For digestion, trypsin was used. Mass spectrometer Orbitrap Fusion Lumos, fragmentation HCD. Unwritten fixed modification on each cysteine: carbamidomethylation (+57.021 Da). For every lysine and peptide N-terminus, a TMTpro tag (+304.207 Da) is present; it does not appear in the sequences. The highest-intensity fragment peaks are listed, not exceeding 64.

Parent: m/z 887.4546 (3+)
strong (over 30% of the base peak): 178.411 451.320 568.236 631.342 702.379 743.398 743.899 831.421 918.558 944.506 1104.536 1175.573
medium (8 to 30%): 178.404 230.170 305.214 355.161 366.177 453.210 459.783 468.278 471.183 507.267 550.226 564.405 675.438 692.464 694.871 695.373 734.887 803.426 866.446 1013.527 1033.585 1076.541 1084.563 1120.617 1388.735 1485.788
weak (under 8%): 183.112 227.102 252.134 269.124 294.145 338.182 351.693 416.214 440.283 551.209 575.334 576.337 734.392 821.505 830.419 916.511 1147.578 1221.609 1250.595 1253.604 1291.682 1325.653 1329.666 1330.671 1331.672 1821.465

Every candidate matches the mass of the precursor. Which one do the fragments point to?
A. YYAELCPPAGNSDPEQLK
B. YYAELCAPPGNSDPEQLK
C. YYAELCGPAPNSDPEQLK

B
Matched b and y ions by option: 15 for A, 20 for B and 15 for C.

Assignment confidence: 99%
Fragment ions: int PE = 227.102 | int PPG = 252.134 | int PGN = 269.124 | tag ion = 305.214 | int PEQ = 355.161 | int PPGN = 366.177 | a1 = 440.283 | y1 = 451.320 | int PPGNS = 453.210 | y5^2+ = 459.783 | b1 = 468.278 | int PGNSD = 471.183 | y2 = 564.405 | int PPGNSD = 568.236 | b2 = 631.342 | y3-17 = 675.438 | y3 = 692.464 | y10^2+ = 694.871 | y10^2+ isotope = 695.373 | b3 = 702.379 | y11-18^2+ = 734.392 | y11-17^2+ = 734.887 | y11^2+ = 743.398 | y11^2+ isotope = 743.899 | a4 = 803.426 | y4 = 821.505 | b4 = 831.421 | a5 = 916.511 | y5 = 918.558 | b5 = 944.506 | y6 = 1033.585 | a6 = 1076.541 | b6 = 1104.536 | y7 = 1120.617 | a7 = 1147.578 | b7 = 1175.573 | y9 = 1291.682 | y10 = 1388.735 | y11 = 1485.788